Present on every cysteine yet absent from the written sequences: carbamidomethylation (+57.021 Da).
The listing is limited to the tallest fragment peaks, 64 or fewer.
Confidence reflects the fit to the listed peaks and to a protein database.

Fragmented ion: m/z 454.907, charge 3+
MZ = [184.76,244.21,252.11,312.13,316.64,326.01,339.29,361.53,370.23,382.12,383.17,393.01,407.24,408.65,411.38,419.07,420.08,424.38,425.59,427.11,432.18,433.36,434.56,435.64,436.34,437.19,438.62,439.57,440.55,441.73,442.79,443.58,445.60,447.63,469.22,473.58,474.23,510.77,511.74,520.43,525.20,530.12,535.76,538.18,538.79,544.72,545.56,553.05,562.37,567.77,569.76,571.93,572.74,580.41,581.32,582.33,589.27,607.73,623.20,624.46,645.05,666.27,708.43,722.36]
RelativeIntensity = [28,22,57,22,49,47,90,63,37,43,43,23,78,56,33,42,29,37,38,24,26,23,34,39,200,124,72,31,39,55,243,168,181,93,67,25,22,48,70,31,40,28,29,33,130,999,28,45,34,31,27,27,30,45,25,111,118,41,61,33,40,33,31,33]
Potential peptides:
  EAQKVLASEMTR (0.85)
PTMs: none; Calculated mass: 1361.6973 Da; Share of listed intensity explained: 25%; Backbone bonds with an ion: 3 of 11; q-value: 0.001; Protein: Tyrosine--tRNA ligase (tyrS, A0A2T5IPC6); Location: 293-304; Precursor neutral mass: 1361.699 Da; Order not shown by the fragments: E1-A7, S8-E9, T11-R12
Explained peaks: {"b10(2+)": 544.72, "y3": 407.24, "y5": 623.20}

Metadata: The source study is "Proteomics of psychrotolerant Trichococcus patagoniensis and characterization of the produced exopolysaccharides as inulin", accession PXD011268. The sample analysed here came from Trichococcus patagoniensis. Experimental condition: strain: DSM 18806T; material: cells; treatment: growth at 30 °C; extract: French press lysate, in-gel tryptic digest; fraction: gel slice b. The peptides result from digestion with trypsin. The spectra come from LTQ Orbitrap, and fragmentation was by CID. Fragments were measured at unit resolution, so match them within 0.5 m/z.